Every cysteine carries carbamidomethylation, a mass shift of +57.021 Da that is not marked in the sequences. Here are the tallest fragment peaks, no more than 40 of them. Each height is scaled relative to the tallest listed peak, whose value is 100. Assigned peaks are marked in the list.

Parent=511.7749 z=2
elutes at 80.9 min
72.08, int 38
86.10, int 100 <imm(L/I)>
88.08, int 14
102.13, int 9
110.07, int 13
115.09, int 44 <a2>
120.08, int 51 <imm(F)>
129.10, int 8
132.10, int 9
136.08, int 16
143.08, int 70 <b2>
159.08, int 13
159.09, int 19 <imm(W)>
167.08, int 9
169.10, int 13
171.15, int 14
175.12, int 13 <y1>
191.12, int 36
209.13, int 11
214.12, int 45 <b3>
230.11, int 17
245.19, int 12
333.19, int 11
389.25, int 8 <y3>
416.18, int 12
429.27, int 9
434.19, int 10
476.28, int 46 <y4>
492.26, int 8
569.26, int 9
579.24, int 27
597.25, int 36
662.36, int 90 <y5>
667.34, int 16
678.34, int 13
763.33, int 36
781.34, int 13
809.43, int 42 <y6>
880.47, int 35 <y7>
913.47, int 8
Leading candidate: AAAFWSLTR, probability 99%
Theoretical neutral mass: 1021.5345 Da; Error: +0.7 ppm; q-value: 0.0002; Observed mass: 1021.535 Da; Order taken from the database: L7-T8

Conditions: Recorded for this sample: organism: Ixodes scapularis; material: saliva. Proteins were proteolysed with trypsin. The mass spectrometer used for acquisition was Q Exactive.